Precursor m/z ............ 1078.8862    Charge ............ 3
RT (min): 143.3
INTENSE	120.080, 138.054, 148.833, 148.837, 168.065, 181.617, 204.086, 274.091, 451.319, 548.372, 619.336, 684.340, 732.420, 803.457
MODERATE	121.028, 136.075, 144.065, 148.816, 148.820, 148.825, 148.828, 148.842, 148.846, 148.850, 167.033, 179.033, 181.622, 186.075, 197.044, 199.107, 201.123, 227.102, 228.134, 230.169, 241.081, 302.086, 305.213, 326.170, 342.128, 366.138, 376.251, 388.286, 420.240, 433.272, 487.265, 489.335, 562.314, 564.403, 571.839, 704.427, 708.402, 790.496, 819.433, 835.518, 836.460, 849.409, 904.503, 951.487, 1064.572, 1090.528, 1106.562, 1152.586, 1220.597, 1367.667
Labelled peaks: 451.32 = y1 +K[TMTpro], 548.37 = y2 +P, 708.40 = y3 +C[Carbamidomethyl], 836.46 = y4 +Q, 951.49 = y5 +D, 1064.57 = y6 +L, 433.27 = b1 +[TMTpro]-Q, 562.31 = b2 +E, 619.34 = b3 +G, 732.42 = b4 +I, 803.46 = b5 +A, 904.50 = b6 +T, 1106.56 = b8 +SD, 1220.60 = b9 +N, 1367.67 = b10 +F, 819.43 = y4-NH3, 704.43 = a4, 120.08 = imm F, 305.21 = intact tag
Best match: [TMTpro]-QEGIATSDNFMQAFLNVLDQC[Carbamidomethyl]PK[TMTpro]
Reliability: very strong
Close rivals: none in contention
Theoretical neutral mass: 3233.6346 Da
Bond coverage: 15 of 22
Organism: Homo sapiens
Neutral mass: 3233.637 Da
Order taken from the database: S7-D8, M11-V17

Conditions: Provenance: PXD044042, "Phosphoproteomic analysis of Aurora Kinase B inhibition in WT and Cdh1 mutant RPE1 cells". The sample was sourced from Homo sapiens. Conditions of this sample: strain: RPE1; material: cells; tmt mix: wild type and Cdh1 mutant, barasertib and untreated. Digestion of the proteins employed trypsin. Mass spectrometer: Orbitrap Eclipse. Fragmentation method: HCD.